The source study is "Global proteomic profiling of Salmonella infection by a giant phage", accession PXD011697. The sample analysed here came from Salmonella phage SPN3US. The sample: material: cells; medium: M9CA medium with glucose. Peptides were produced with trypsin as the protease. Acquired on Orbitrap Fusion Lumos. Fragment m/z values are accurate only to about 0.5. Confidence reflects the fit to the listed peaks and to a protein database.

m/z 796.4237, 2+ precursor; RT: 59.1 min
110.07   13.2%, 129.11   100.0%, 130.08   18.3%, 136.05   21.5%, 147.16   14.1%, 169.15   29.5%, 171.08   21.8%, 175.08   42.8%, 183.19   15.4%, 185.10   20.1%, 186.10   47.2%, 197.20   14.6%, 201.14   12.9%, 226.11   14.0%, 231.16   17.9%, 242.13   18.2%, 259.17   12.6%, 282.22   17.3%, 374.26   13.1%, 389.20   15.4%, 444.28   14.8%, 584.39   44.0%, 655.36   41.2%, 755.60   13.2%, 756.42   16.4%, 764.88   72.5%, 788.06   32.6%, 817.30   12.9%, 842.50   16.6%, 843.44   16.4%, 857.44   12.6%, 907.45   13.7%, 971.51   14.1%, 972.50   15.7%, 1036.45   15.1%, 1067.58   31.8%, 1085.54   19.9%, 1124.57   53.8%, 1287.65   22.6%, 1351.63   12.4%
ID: KLSDLETAM[+15.9949]VVVDR
Match confidence: 90%
Modifications: oxidation on M9; Formula: C67H118N18O24S; Calculated mass: 1590.8287 Da; Precursor error: +2.6 ppm; Explained intensity: 9%; Measured neutral mass: 1590.833 Da; Stretches of unproven order: K1-L2, S3-D4, L5-V11, V12-D13
Ions assigned: y1+ at 175.08; b2+ at 242.13; y3+ at 389.20; b4+ at 444.28